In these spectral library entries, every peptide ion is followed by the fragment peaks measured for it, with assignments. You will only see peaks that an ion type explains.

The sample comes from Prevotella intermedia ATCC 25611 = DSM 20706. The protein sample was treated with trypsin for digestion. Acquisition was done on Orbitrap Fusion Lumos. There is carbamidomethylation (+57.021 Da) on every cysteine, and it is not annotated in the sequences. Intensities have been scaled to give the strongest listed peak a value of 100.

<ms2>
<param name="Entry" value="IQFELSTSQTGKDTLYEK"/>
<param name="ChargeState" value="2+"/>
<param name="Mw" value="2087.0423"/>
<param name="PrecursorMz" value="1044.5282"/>
<mass_to_charge>120.081 129.102 130.086 136.075 147.113 187.144 197.128 201.123 214.155 215.139 225.124 242.150 258.145 276.136 276.155 277.119 293.113 317.146 389.219 390.202 405.177 439.220 518.262 653.351 768.380 785.906 850.418 896.472 923.960 953.493 978.981 1054.545 1165.586 1182.589 1269.637 1353.657 1370.679 1439.707 1457.715 1570.795 1699.825 1846.917</mass_to_charge>
<abundance>11 30 13 17 24 6 7 8 7 11 20 100 25 9 15 44 8 7 26 20 15 27 28 33 15 10 6 11 18 36 9 38 12 17 30 7 32 10 62 26 8 21</abundance>
<assignment>"immonium F" "y1-H2O" "y1-NH3" "immonium Y" "y1" "internal TL-CO" "internal TL-H2O" "internal LS" "a2" "internal TL" "b2-NH3" "b2" "y2-H2O" "internal QF" "y2" "internal FE" "internal YE" "internal TSQ" "b3" "internal FEL" "internal QFE" "y3" "b4" "y5" "y6" "y14^2+" "y15^2+" "y7" "y16^2+" "y8" "y17-H2O^2+" "y9" "y10-NH3" "y10" "y11" "y12-NH3" "y12" "y13-H2O" "y13" "y14" "y15" "y16"</assignment>
</ms2>
Conf.: 99%

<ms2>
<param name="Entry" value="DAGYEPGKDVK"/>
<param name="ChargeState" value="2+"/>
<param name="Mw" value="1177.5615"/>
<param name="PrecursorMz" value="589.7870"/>
<mass_to_charge>102.055 129.102 130.086 136.075 147.113 159.076 186.124 187.071 193.097 221.092 226.082 228.171 244.093 246.181 265.118 283.177 292.129 293.113 322.192 350.134 361.208 377.708 379.161 398.203 400.217 407.156 412.219 421.172 468.245 489.304 496.756 497.269 508.204 518.189 532.274 536.199 546.325 580.783 625.366 643.377 754.409 772.419 818.368 915.383 933.394 935.483 974.494 992.504 1032.463 1033.466</mass_to_charge>
<abundance>2 15 8 36 22 33 5 28 22 15 1 4 37 48 4 15 3 6 4 5 8 4 20 29 2 10 1 1 2 2 10 20 3 1 6 5 5 2 8 100 19 19 3 3 16 6 2 17 2 3</abundance>
<assignment>"immonium E" "y1-H2O" "y1-NH3" "immonium Y" "y1" "a2" "internal GK" "b2" "internal GY-CO" "internal GY" "b3-H2O" "y2-H2O" "b3" "y2" "internal YE-CO" "internal PGK" "internal AGY" "internal YE" "y6^2+" "internal GYE" "y3" "y7-H2O^2+" "a4" "internal PGKD" "internal GKDV" "b4" "internal EPGK" "internal AGYE" "y8^2+" "y4" "y9^2+" "internal PGKDV" "a5" "b5-H2O" "y10^2+" "b5" "y5" "parent-H2O^2+" "y6-H2O" "y6" "y7-H2O" "y7" "b8" "b9-H2O" "b9" "y8" "y9-H2O" "y9" "b10" "b10 13C"</assignment>
</ms2>
Conf.: 99%

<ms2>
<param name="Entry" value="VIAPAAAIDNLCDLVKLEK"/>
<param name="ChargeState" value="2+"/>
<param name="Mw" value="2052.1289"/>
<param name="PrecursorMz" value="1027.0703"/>
<mass_to_charge>129.102 130.086 147.113 185.165 213.160 214.118 240.134 258.145 276.155 284.197 311.172 353.218 371.230 389.149 389.240 424.257 452.287 488.219 517.335 523.325 539.284 594.363 616.403 729.488 844.516 885.477 920.995 1004.543 1117.628 1231.671 1346.698 1459.784 1530.821 1601.859 1655.864 1672.887 1769.950 1840.970</mass_to_charge>
<abundance>47 10 20 59 88 14 100 23 8 25 99 10 7 8 23 25 12 10 53 14 21 9 19 21 13 56 13 32 10 35 58 38 44 17 8 8 27 10</abundance>
<assignment>"y1-H2O" "y1-NH3" "y1" "a2" "b2" "internal AAA" "internal APA" "y2-H2O" "y2" "b3" "internal APAA" "internal IAPA" "y3-H2O" "internal LCD" "y3" "internal PAAAI" "b5" "internal CDLV" "y4" "b6" "internal PAAAID" "b7" "y5" "y6" "y7" "y16^2+" "y17^2+" "y8" "y9" "y10" "y11" "y12" "y13" "y14" "y15-NH3" "y15" "y16" "y17"</assignment>
</ms2>
Conf.: 99%